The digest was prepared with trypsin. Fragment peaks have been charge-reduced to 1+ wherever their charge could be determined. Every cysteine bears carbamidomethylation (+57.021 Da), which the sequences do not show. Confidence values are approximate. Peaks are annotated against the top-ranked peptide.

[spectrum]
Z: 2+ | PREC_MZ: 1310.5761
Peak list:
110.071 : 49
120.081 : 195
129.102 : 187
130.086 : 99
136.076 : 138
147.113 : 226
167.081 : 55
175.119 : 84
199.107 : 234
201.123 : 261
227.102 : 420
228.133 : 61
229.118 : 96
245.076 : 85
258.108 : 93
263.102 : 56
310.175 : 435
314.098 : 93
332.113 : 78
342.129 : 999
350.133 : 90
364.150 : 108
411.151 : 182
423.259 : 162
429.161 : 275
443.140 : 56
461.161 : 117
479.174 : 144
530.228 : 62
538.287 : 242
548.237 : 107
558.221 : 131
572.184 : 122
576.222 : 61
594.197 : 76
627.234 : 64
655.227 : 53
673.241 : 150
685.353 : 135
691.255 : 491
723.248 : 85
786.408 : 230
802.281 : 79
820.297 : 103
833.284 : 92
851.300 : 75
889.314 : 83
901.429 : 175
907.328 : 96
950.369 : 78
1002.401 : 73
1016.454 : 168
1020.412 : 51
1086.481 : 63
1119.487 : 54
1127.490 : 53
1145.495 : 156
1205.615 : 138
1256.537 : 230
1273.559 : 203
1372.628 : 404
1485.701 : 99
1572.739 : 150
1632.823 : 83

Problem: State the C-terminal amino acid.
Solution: K (lysine).

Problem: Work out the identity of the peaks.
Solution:
- imm F, 120.081
- y1-H2O+, 129.102
- y1-NH3+, 130.086
- imm Y, 136.076
- y1+, 147.113
- a2+, 201.123
- b2+, 229.118
- y2+, 310.175
- int. PED, 342.129
- int. DSF, 350.133
- int. DTF, 364.150
- y3+, 423.259
- int. PEDS, 429.161
- int. EDSF, 479.174
- y4+, 538.287
- y5+, 685.353
- int. PEDSFD, 691.255
- y6+, 786.408
- y7+, 901.429
- y8+, 1016.454
- y9-H2O+, 1127.490
- y9+, 1145.495
- y10-NH3+, 1256.537
- y10+, 1273.559
- y11+, 1372.628
- y12+, 1485.701
- y13+, 1572.739

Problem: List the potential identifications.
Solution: DLPEDSFDESIVQEDDTFDIYK (0.99)